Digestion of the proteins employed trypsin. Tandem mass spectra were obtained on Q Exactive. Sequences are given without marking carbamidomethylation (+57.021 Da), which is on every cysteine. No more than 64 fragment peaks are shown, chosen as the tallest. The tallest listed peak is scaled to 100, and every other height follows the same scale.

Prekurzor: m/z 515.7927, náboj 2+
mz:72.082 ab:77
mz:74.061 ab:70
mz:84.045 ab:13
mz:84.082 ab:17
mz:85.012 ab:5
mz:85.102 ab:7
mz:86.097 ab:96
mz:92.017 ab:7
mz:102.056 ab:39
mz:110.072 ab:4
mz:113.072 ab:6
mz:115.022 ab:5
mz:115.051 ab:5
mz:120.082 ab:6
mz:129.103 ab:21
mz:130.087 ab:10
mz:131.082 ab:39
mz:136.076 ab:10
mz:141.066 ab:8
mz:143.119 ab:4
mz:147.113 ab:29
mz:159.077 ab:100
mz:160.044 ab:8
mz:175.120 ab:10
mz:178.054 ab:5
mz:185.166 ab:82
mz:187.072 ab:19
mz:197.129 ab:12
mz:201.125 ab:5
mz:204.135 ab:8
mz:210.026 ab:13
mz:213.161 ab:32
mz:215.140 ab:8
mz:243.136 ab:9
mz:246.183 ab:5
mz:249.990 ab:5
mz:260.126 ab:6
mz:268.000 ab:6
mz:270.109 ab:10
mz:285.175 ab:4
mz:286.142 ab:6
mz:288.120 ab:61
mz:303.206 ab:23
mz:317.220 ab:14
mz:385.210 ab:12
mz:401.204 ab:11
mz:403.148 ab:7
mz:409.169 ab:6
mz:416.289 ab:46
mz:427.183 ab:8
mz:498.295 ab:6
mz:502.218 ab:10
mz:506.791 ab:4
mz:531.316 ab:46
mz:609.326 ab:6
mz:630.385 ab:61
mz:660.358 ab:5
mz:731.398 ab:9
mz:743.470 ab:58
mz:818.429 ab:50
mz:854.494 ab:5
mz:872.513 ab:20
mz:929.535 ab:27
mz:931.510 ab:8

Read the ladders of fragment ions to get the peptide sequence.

With m/z 515.7927 and charge 2+, the precursor has a neutral mass of 1029.571 Da.

y series read C-terminus first; origin at water plus a proton (19.018):
y1 147.113: +128.095 = K
y2 246.183: +99.070 = V
y3 303.206: +57.023 = G
y4 416.289: +113.083 = L/I
y5 531.316: +115.027 = D
y6 630.385: +99.069 = V
y7 743.470: +113.085 = L/I
y8 872.513: +129.043 = E
y9 929.535: +57.022 = G
The last y ion falls 101.04 short of MH+, which corresponds to T

The b series is read from the N-terminus and starts from a proton (1.007):
b2 159.077: +158.070 = a gap (could be A + S, or G + T, in either order)
b3 288.120: +129.043 = E
b4 401.204: +113.084 = L/I

Answer: the peptide is TGELVDLGVK, with calculated mass 1029.571 Da. The mass differences alone cannot distinguish L from I.

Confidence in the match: 99%
Identified fragments: imm. V (72.082), a1 (74.061), imm. E-H2O (84.045), imm. K-NH3 (84.082), imm. L/I (86.097), imm. E (102.056), y1-H2O (129.103), y1-NH3 (130.087), a2 (131.082), b2-H2O (141.066), y1 (147.113), b2 (159.077), LV-CO internal (185.166), GE internal (187.072), LV internal (213.161), EL-CO internal (215.140), EL internal (243.136), y2 (246.183), a3 (260.126), b3-H2O (270.109), DLG internal (286.142), b3 (288.120), y3 (303.206), VDLG internal (385.210), b4 (401.204), y4 (416.289), p-H2O²⁺ (506.791), y5 (531.316), y6 (630.385), y7 (743.470), y8 (872.513), y9 (929.535)